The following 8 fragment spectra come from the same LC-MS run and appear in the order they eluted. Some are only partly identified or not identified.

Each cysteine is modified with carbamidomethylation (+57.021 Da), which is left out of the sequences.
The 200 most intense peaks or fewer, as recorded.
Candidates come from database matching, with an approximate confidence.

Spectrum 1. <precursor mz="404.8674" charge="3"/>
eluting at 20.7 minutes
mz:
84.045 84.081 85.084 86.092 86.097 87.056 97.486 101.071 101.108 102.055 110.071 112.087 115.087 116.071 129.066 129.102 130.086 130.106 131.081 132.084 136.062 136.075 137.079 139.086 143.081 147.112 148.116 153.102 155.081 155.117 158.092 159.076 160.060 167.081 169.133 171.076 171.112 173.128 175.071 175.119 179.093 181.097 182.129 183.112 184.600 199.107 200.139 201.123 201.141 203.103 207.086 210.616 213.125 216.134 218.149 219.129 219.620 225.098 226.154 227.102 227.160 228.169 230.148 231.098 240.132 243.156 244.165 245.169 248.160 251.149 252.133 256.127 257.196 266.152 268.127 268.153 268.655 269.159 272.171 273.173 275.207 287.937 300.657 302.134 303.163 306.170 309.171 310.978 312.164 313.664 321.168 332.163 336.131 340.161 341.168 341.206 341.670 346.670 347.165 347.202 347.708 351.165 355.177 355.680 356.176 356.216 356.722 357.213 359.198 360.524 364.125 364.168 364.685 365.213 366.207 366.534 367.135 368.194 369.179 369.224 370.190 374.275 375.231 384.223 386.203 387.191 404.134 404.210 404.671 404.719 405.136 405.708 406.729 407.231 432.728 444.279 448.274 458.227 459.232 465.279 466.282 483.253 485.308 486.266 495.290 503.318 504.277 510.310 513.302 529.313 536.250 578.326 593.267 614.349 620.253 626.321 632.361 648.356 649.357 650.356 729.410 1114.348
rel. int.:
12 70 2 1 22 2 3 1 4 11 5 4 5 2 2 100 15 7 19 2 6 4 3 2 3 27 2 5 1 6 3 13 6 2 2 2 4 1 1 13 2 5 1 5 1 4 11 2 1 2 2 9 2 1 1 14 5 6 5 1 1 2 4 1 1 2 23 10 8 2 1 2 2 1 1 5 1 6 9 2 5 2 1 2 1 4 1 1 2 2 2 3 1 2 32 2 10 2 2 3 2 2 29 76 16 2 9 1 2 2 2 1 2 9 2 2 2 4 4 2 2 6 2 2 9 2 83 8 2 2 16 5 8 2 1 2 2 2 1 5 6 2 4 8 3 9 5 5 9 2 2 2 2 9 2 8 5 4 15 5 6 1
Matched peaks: 147.112 [y1], 275.207 [y2], 374.275 [y3], 503.318 [y4], 632.361 [y5], 729.410 [y6], 365.213 [y6 2+], 216.134 [b2], 303.163 [b3], 129.102 [y1-H2O], 130.086 [y1-NH3], 257.196 [y2-H2O], 485.308 [y4-H2O], 243.156 [y4-H2O 2+], 614.349 [y5-H2O], 406.729 [y7-H3PO4 2+], 199.107 [b2-NH3], 143.081 [b3-H2O 2+], 386.203 [b4-H3PO4], 483.253 [b5-H3PO4], 101.108 [a1], 84.045 [E-H2O immonium], 84.081 [K-NH3 immonium], 102.055 [E immonium], 85.084 [K-NH3 immonium 13C], 130.106 [y1-H2O 13C], 148.116 [y1 13C], 407.231 [y7-H3PO4 2+ 13C]
Match: KSST(+79.97)PEEVKK
Estimated confidence: 70%
Also possible: KS(+79.97)STPEEVKK (prob. 10%); KSS(+79.97)TPEEVKK (prob. 10%)

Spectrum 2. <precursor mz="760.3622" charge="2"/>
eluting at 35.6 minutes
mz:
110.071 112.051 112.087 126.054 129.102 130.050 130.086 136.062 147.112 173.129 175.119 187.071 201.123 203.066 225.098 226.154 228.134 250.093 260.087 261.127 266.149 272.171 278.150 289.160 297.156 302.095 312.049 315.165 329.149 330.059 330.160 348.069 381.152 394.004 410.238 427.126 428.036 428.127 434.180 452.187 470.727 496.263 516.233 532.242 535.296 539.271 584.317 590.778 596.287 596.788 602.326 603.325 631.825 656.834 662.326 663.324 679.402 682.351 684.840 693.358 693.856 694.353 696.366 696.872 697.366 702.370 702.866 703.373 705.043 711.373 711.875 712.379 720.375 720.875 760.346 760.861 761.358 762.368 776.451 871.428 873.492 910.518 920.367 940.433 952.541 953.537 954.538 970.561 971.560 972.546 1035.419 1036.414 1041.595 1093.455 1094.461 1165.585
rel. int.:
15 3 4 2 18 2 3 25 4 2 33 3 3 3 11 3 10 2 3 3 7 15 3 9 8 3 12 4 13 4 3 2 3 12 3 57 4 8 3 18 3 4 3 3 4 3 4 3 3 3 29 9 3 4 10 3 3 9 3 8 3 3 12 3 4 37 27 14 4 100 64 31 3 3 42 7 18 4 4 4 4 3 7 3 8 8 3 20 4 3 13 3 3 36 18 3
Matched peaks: 175.119 [y1], 679.402 [y6], 776.451 [y7], 873.492 [y8], 970.561 [y9], 1041.595 [y10], 225.098 [b2], 1035.419 [b10], 953.537 [y9-NH3], 596.287 [y11-NH3 2+], 381.152 [b4-H3PO4], 452.187 [b5-H3PO4], 920.367 [b9-H2O], 711.373 [p-H3PO4 2+], 266.149 [internal-APP], 110.071 [H immonium], 112.087 [R-NH3 immonium], 596.788 [y11-NH3 2+ 13C], 711.875 [p-H3PO4 2+ 13C], 712.379 [p-H3PO4 2+ 13C2], 954.538 [y9-NH3 13C], 971.560 [y9 13C], 1036.414 [b10 13C]
Match: HSSS(+79.97)APPPPPPGRR
Estimated confidence: 55%
Also possible: HSS(+79.97)SAPPPPPPGRR (prob. 40%)

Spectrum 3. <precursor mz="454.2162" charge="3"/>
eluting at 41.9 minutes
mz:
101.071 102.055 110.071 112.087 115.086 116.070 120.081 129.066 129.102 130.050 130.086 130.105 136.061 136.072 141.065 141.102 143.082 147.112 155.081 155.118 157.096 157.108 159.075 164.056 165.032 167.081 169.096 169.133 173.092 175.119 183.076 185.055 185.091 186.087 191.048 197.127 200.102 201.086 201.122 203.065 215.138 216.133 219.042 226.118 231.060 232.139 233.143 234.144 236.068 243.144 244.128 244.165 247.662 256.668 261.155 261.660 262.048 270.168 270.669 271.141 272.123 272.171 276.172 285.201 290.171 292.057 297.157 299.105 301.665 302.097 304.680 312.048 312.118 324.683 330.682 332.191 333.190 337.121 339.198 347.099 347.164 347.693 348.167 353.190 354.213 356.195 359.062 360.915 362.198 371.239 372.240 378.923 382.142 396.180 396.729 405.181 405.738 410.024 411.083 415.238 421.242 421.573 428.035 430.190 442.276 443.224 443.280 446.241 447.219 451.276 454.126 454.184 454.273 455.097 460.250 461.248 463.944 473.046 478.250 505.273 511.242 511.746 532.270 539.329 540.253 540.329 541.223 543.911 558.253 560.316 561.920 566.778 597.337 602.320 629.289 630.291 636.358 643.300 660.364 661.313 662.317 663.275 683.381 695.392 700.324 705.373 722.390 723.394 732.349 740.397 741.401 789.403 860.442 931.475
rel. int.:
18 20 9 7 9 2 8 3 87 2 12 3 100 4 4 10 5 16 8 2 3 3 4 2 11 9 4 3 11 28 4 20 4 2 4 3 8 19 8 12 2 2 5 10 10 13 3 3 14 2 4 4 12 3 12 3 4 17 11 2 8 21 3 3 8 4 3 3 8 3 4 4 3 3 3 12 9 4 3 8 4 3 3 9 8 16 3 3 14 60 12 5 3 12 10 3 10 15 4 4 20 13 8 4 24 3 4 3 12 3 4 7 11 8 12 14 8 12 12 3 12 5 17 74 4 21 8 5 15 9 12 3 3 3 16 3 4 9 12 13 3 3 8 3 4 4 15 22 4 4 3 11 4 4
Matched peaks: 147.112 [y1], 261.155 [y2], 332.191 [y3], 532.270 [y5], 661.313 [y6], 732.349 [y7], 244.128 [b2], 430.190 [b4], 558.253 [b5], 629.289 [b6], 700.324 [b7], 129.102 [y1-H2O], 130.086 [y1-NH3], 243.144 [y2-H2O], 443.224 [y4-H2O], 643.300 [y6-H2O], 226.118 [b2-H2O], 541.223 [b5-NH3], 216.133 [a2], 101.071 [Q immonium], 102.055 [E immonium], 130.105 [y1-H2O 13C], 630.291 [b6 13C], 662.317 [y6 13C]
Match: KDDAQAAEAEANK
Estimated confidence: 90%
Backbone bonds with an ion: 9 of 12 | Order not shown by the fragments: K1-D2, D3-A4, A9-E10

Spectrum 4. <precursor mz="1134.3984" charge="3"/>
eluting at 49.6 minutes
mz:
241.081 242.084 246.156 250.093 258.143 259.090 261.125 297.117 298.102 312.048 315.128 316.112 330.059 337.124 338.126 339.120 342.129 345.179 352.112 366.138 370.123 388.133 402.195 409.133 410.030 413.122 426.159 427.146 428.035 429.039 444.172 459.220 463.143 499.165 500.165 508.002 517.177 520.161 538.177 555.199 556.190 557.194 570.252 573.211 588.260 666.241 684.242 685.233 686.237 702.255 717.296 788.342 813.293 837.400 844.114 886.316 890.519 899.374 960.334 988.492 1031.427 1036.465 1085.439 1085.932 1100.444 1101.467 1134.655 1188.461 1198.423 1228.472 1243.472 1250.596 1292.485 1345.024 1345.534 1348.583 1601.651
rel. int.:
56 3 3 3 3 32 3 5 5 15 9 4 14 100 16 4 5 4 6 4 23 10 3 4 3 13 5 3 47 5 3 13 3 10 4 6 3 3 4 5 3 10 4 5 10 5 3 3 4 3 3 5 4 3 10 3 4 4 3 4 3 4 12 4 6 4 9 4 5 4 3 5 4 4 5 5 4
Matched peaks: 557.194 [y5], 686.237 [y6], 886.316 [y8], 259.090 [b2], 388.133 [b3], 517.177 [b4], 702.255 [b6], 960.334 [b8], 258.143 [y2-H2O], 345.179 [y3-H3PO4], 402.195 [y4-H3PO4], 459.220 [y5-H3PO4], 588.260 [y6-H3PO4], 717.296 [y7-H3PO4], 788.342 [y8-H3PO4], 1031.427 [y10-H3PO4], 1198.423 [y11-H3PO4], 241.081 [b2-H2O], 370.123 [b3-H2O], 499.165 [b4-H2O], 556.190 [b5-H2O], 684.242 [b6-H2O], 685.233 [b6-NH3], 813.293 [b7-H2O], 297.117 [internal-EGQ-H2O], 298.102 [internal-EEG-H2O], 315.128 [internal-EGQ], 316.112 [internal-EEG], 444.172 [internal-EEGQ], 242.084 [b2-H2O 13C], 500.165 [b4-H2O 13C]
Match: EEEEGQEEEEEEEDEGAKS(+79.97)DQAEEGGS(+79.97)EK
Estimated confidence: 90%
Backbone bonds with an ion: 8 of 28 | Order not shown by the fragments: G5-Q6, E9-Q21, A22-E23, G25-K29

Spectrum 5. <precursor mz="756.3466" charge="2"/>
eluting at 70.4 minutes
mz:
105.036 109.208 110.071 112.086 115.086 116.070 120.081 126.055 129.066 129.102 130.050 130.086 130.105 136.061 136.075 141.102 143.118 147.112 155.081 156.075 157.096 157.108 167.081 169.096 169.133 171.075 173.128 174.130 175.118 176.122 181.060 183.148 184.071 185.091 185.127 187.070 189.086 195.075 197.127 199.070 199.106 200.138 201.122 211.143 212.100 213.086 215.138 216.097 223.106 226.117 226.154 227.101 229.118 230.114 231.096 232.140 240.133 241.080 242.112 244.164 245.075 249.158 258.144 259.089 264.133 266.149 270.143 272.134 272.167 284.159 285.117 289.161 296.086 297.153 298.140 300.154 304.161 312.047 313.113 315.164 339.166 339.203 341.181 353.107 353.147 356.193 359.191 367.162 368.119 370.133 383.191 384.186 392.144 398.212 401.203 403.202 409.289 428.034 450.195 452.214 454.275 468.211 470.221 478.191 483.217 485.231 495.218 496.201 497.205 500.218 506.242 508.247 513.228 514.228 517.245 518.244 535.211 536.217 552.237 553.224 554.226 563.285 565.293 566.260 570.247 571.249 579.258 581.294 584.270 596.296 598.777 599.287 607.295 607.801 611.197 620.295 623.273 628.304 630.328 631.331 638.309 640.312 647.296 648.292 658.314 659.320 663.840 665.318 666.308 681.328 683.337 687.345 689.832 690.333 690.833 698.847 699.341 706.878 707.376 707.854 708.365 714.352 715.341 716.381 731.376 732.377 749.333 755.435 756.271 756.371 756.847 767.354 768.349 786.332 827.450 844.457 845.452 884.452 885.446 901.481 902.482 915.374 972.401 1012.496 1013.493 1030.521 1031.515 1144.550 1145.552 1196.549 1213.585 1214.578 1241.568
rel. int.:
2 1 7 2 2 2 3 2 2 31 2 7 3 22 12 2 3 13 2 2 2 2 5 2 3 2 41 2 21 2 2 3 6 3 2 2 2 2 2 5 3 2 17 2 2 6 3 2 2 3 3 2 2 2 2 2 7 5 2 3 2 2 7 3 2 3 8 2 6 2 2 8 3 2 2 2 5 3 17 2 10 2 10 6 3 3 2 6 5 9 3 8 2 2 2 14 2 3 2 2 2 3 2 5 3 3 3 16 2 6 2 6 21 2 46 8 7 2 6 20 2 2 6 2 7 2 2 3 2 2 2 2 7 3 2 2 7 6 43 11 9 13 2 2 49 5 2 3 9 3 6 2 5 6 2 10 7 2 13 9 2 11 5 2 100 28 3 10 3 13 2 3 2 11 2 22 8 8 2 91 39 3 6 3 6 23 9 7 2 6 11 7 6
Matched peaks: 175.118 [y1], 289.161 [y2], 403.202 [y3], 517.245 [y4], 630.328 [y5], 731.376 [y6], 844.457 [y7], 901.481 [y8], 1030.521 [y9], 201.122 [b2], 368.119 [b3], 157.108 [y1-H2O], 272.134 [y2-NH3], 500.218 [y4-NH3], 714.352 [y6-NH3], 884.452 [y8-NH3], 1013.493 [y9-NH3], 1213.585 [y11-H3PO4], 607.295 [y11-H3PO4 2+], 663.840 [y12-H3PO4 2+], 270.143 [b3-H3PO4], 384.186 [b4-H3PO4], 513.228 [b5-H3PO4], 570.247 [b6-H3PO4], 683.337 [b7-H3PO4], 173.128 [a2], 187.070 [internal-EG], 197.127 [internal-LT-H2O], 215.138 [internal-LT], 300.154 [internal-EGL], 401.203 [internal-EGLT], 112.086 [R-NH3 immonium], 174.130 [a2 13C], 176.122 [y1 13C], 514.228 [b5-H3PO4 13C], 518.244 [y4 13C], 571.249 [b6-H3PO4 13C], 607.801 [y11-H3PO4 2+ 13C], 631.331 [y5 13C], 732.377 [y6 13C], 845.452 [y7 13C], 902.482 [y8 13C]
Match: SIS(+79.97)NEGLTLNNNR
Estimated confidence: 99%
Backbone bonds with an ion: 11 of 12 | Order not shown by the fragments: S1-I2

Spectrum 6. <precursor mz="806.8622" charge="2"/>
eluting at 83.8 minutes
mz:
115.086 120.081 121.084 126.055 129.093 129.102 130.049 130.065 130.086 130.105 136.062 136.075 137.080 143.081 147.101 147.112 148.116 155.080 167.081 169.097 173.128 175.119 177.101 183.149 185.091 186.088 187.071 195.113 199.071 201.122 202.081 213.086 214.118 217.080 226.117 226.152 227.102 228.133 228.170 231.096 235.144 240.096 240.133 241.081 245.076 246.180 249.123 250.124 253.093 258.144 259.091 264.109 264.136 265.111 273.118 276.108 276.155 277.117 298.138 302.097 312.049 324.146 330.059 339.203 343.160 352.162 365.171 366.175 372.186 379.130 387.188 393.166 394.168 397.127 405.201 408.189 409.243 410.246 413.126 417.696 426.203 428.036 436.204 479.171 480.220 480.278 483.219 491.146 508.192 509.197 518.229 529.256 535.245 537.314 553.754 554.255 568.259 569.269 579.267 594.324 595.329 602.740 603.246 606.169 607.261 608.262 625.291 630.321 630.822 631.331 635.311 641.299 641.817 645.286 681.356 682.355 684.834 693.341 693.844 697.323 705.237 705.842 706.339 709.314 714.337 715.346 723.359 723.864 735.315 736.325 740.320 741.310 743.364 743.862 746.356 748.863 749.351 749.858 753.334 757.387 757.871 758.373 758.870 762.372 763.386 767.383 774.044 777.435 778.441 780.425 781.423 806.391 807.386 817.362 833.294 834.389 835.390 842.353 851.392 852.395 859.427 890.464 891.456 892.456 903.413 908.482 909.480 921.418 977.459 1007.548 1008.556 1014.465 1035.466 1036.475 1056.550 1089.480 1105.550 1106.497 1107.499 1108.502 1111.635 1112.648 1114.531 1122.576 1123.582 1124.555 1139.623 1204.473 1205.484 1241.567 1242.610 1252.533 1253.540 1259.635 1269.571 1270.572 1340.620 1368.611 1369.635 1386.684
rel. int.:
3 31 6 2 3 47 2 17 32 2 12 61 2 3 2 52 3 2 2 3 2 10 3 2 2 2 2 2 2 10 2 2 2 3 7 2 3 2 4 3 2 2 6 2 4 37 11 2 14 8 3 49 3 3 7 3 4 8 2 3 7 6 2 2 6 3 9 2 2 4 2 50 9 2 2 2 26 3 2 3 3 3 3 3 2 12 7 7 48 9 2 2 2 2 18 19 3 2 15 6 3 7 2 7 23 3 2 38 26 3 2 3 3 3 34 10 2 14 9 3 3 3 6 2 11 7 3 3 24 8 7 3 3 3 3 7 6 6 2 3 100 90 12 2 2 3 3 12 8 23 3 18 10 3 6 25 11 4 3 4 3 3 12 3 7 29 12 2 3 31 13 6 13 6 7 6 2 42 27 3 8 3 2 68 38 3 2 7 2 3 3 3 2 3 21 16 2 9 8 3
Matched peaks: 147.112 [y1], 246.180 [y2], 409.243 [y3], 480.278 [y4], 594.324 [y5], 681.356 [y6], 780.425 [y7], 908.482 [y8], 1007.548 [y9], 1122.576 [y10], 1259.635 [y11], 630.321 [y11 2+], 723.359 [y12 2+], 491.146 [b3], 606.169 [b4], 705.237 [b5], 833.294 [b6], 1204.473 [b10], 602.740 [b10 2+], 129.102 [y1-H2O], 130.086 [y1-NH3], 228.170 [y2-H2O], 890.464 [y8-H2O], 891.456 [y8-NH3], 1105.550 [y10-NH3], 1242.610 [y11-NH3], 393.166 [b3-H3PO4], 508.192 [b4-H3PO4], 607.261 [b5-H3PO4], 735.315 [b6-H3PO4], 834.389 [b7-H3PO4], 417.696 [b7-H3PO4 2+], 921.418 [b8-H3PO4], 1035.466 [b9-H3PO4], 518.229 [b9-H3PO4 2+], 1106.497 [b10-H3PO4], 553.754 [b10-H3PO4 2+], 1269.571 [b11-H3PO4], 757.871 [p-H3PO4 2+], 186.088 [internal-NA], 202.081 [internal-SN], 228.133 [internal-VQ], 253.093 [internal-HD], 273.118 [internal-SNA], 324.146 [internal-WH], 343.160 [internal-DVQ], 352.162 [internal-HDV], 372.186 [internal-VSNA], 480.220 [internal-HDVQ], 136.075 [Y immonium], 137.080 [Y immonium 13C], 148.116 [y1 13C], 394.168 [b3-H3PO4 13C], 410.246 [y3 13C], 509.197 [b4-H3PO4 13C], 554.255 [b10-H3PO4 2+ 13C], 595.329 [y5 13C], 603.246 [b10 2+ 13C], 608.262 [b5-H3PO4 13C], 630.822 [y11 2+ 13C], 682.355 [y6 13C], 723.864 [y12 2+ 13C], 758.373 [p-H3PO4 2+ 13C], 758.870 [p-H3PO4 2+ 13C2], 781.423 [y7 13C], 835.390 [b7-H3PO4 13C], 892.456 [y8-NH3 13C], 909.480 [y8 13C], 1008.556 [y9 13C], 1036.475 [b9-H3PO4 13C], 1107.499 [b10-H3PO4 13C], 1108.502 [b10-H3PO4 13C2], 1123.582 [y10 13C], 1205.484 [b10 13C], 1270.572 [b11-H3PO4 13C]
Match: S(+79.97)WHDVQVSNAYVK
Estimated confidence: 99%
Backbone bonds with an ion: 12 of 12 | Order not shown by the fragments: none

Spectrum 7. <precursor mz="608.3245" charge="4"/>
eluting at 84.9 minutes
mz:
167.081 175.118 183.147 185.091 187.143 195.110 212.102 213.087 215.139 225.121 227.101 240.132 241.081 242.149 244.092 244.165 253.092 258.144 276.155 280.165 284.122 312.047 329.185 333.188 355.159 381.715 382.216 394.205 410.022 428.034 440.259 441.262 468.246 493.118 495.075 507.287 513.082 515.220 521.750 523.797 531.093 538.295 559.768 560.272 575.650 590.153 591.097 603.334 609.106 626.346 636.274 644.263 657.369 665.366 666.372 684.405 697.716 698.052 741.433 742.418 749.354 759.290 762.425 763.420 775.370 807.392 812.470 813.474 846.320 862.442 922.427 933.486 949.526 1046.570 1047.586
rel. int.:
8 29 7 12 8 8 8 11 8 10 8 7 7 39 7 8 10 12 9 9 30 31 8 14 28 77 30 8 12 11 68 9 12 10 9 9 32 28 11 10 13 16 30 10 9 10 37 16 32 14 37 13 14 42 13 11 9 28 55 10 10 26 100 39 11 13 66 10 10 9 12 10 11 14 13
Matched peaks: 175.118 [y1], 684.405 [y6], 741.433 [y7], 812.470 [y8], 949.526 [y9], 1046.570 [y10], 523.797 [y10 2+], 603.334 [y18 3+], 242.149 [b2], 225.121 [b2-NH3], 240.132 [internal-AAP], 813.474 [y8 13C]
Match: LQTLS(+79.97)PSHKGIAAPHAGANVKPR
Estimated confidence: 75%
Also possible: LQT(+79.97)LSPSHKGIAAPHAGANVKPR (prob. 10%); LQTLSPS(+79.97)HKGIAAPHAGANVKPR (prob. 5%)
From protein: Zinc finger C2HC domain-containing protein 1A (ZC2HC1A, H9FV74) | Species: Macaca mulatta

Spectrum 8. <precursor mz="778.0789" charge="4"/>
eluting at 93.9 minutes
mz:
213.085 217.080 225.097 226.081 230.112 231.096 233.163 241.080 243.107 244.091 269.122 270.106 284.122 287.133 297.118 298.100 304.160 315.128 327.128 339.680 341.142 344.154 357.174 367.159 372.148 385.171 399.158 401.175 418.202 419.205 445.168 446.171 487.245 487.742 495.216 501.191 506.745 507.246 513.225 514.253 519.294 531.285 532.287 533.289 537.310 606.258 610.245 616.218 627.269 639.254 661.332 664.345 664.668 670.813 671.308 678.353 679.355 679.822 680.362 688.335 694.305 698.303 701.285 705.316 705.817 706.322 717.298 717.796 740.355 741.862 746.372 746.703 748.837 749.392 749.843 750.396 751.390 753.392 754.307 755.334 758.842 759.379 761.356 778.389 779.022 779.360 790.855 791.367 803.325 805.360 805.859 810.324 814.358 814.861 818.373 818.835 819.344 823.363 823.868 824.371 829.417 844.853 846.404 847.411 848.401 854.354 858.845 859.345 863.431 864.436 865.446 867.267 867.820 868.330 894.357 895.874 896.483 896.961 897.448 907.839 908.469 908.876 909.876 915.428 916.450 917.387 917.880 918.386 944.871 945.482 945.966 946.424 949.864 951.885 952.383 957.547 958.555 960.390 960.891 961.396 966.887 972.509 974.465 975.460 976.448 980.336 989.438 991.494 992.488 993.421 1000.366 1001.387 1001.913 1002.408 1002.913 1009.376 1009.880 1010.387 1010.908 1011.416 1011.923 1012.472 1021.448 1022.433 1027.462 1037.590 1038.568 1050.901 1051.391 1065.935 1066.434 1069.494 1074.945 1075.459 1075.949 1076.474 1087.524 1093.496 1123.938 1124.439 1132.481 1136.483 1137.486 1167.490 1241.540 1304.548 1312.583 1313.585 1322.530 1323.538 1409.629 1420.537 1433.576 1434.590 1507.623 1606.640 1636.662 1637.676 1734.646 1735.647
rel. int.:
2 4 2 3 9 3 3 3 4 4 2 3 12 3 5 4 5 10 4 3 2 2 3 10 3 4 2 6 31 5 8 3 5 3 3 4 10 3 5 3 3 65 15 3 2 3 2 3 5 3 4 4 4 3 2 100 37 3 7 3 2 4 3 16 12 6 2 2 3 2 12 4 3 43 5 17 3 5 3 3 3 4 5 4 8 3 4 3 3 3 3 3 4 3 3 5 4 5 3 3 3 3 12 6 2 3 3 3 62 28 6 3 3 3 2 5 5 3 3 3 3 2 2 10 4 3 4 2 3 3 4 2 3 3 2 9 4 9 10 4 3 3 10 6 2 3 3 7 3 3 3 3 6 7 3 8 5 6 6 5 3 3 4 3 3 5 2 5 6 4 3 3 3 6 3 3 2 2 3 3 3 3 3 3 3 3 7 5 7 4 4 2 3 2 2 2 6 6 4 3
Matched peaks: 304.160 [y2], 418.202 [y3], 531.285 [y4], 678.353 [y5], 339.680 [y5 2+], 749.392 [y6], 863.431 [y7], 991.494 [y8], 688.335 [y12 2+], 315.128 [b3], 372.148 [b4], 501.191 [b5], 616.218 [b6], 1734.646 [b15], 867.820 [b15 2+], 1009.376 [b18 2+], 1123.938 [b20 2+], 401.175 [y3-NH3], 514.253 [y4-NH3], 661.332 [y5-NH3], 846.404 [y7-NH3], 974.465 [y8-NH3], 487.245 [y8-H2O 2+], 679.822 [y12-NH3 2+], 297.118 [b3-H2O], 298.100 [b3-NH3], 1507.623 [b14-H3PO4], 754.307 [b14-H3PO4 2+], 1636.662 [b15-H3PO4], 818.835 [b15-H3PO4 2+], 907.839 [b16-NH3 2+], 895.874 [b17-H3PO4 2+], 960.390 [b18-H3PO4 2+], 1000.366 [b18-H2O 2+], 1010.908 [b19-H3PO4 2+], 1050.901 [b19-H2O 2+], 1074.945 [b20-H3PO4 2+], 1167.490 [b22-H3PO4 2+], 287.133 [a3], 344.154 [a4], 213.085 [internal-ET-H2O], 226.081 [internal-NE-H2O], 230.112 [internal-TQ], 231.096 [internal-ET], 243.107 [internal-QN], 244.091 [internal-NE], 284.122 [internal-EPG], 357.174 [internal-LNE], 385.171 [internal-PGET], 513.225 [internal-PGETQ], 627.269 [internal-PGETQN], 419.205 [y3 13C], 532.287 [y4 13C], 533.289 [y4 13C2], 679.355 [y5 13C], 680.362 [y5 13C2], 750.396 [y6 13C], 847.411 [y7-NH3 13C], 864.436 [y7 13C], 865.446 [y7 13C2], 960.891 [b18-H3PO4 2+ 13C], 961.396 [b18-H3PO4 2+ 13C2], 975.460 [y8-NH3 13C], 1009.880 [b18 2+ 13C], 1010.387 [b18 2+ 13C2], 1011.416 [b19-H3PO4 2+ 13C], 1011.923 [b19-H3PO4 2+ 13C2], 1124.439 [b20 2+ 13C], 1637.676 [b15-H3PO4 13C], 1735.647 [b15 13C]
Match: GEQGEDGS(+79.97)EEKHLEEPGETQNAFLNER
Estimated confidence: 99%
Backbone bonds with an ion: 13 of 26 | Order not shown by the fragments: G1-Q3, G7-E15, P16-E18, E26-R27

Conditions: Species listed for the study: Macaca mulatta and Rattus norvegicus. Heat-stable (boiled, high salt, beta-mercaptoethanol) brain lysate; DTT or TCEP reduction, iodoacetamide alkylation, trypsin digestion, C18 desalting; total or TiO2-enriched phosphopeptides; nanoAcquity C18 140 min gradient, Q Exactive Plus, top-20 DDA HCD. Conditions of this sample: material: dorsolateral prefrontal cortex; time: 25.3 years of age; age group: aged; extract: heat-stable fraction, TiO2 phosphopeptide enrichment. Enzyme used for proteolysis: trypsin.